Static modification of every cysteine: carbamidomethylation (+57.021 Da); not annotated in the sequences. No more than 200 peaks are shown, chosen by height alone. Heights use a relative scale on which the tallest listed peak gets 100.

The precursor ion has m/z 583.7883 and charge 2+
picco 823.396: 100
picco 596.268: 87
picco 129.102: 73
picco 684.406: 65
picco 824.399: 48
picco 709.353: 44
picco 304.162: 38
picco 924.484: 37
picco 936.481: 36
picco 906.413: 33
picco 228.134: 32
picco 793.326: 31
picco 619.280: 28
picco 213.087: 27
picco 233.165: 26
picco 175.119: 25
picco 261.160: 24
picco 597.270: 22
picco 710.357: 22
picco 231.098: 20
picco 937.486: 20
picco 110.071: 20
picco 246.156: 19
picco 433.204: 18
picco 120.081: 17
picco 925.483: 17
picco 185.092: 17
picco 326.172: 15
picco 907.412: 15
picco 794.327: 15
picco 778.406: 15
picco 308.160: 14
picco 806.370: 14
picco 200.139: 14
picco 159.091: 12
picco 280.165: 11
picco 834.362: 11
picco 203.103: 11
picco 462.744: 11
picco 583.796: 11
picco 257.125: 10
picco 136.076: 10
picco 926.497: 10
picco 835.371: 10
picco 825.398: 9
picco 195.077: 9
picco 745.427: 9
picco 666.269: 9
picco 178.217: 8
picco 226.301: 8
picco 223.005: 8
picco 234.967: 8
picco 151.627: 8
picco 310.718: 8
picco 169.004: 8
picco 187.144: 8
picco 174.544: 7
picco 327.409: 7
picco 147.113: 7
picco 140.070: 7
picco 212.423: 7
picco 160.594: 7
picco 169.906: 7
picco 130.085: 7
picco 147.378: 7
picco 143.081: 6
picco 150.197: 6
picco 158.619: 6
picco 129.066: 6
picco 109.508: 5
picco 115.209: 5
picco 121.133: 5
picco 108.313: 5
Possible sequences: {"ETINIYEER": "99%"}
Formula: C50H79N13O19
Calculated monoisotopic mass: 1165.5615 Da
Bonds covered: 7 of 8
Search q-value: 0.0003
Residues whose order the peaks leave open: E1-T2
Explained peaks: 175.119 y1 | 304.162 y2 | 433.204 y3 | 596.268 y4 | 709.353 y5 | 823.396 y6 | 936.481 y7 | 231.098 b2 | 806.370 y6-NH3 | 213.087 b2-H2O | 326.172 b3-H2O | 203.103 a2 | 136.076 Imm-Y | 597.270 y4 13C | 710.357 y5 13C | 824.399 y6 13C | 825.398 y6 13C2 | 937.486 y7 13C

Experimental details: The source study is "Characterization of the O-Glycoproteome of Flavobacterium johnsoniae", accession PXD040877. Sample origin: Flavobacterium johnsoniae UW101. Sample details: strain: UW101; extract: SDS-PAGE gel bands, trypsin digest. The peptides come from proteins digested with trypsin. The instrument was Orbitrap Fusion Lumos.